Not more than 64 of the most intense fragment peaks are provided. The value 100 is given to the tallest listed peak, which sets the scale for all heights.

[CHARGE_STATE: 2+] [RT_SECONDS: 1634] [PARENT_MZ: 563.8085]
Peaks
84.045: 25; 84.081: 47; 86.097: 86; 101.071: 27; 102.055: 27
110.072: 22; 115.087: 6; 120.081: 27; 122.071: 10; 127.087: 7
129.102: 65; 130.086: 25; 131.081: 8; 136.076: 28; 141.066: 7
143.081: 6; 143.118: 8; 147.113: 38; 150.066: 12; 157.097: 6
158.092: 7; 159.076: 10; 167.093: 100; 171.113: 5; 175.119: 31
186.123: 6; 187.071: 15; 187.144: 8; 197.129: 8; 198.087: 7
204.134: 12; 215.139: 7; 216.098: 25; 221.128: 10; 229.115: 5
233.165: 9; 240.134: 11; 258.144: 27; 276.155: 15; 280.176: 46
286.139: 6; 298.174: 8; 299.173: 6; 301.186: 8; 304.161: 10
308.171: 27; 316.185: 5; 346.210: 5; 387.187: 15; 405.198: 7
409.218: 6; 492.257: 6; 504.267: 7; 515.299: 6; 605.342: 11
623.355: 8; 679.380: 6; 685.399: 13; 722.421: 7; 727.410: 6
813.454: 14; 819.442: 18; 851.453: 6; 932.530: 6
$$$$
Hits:
  H(cam)ITTLVEEK (50%)
  (cam)-HITTLVEEK (40%)
Too few site-determining ions to place the modification firmly.
Protein's organism: Phaeodactylum tricornutum
Peak annotations (best match): 84.045 = Imm-E-18, 84.081 = Imm-K-17, 86.097 = Imm-L/I, 102.055 = Imm-E, 110.072 = Imm-H, 129.102 = y1-18, 130.086 = y1-17, 147.113 = y1, 167.093 = a1, 187.144 = IT-28 internal, 197.129 = IT-18 internal, 215.139 = IT internal, 258.144 = y2-18, 276.155 = y2, 280.176 = a2, 298.174 = ITT-18 internal, 308.171 = b2, 316.185 = ITT internal, 387.187 = y3-18, 405.198 = y3, 409.218 = b3, 492.257 = b4-18, 504.267 = y4, 605.342 = b5-18, 623.355 = b5, 722.421 = b6, 819.442 = y7, 851.453 = b7, 932.530 = y8

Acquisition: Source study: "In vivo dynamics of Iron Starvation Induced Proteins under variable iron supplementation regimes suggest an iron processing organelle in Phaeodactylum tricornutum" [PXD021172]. Organism(s): Phaeodactylum tricornutum. Sample details: material: cells. The proteins had been digested by trypsin. Instrument of acquisition: Q Exactive Plus.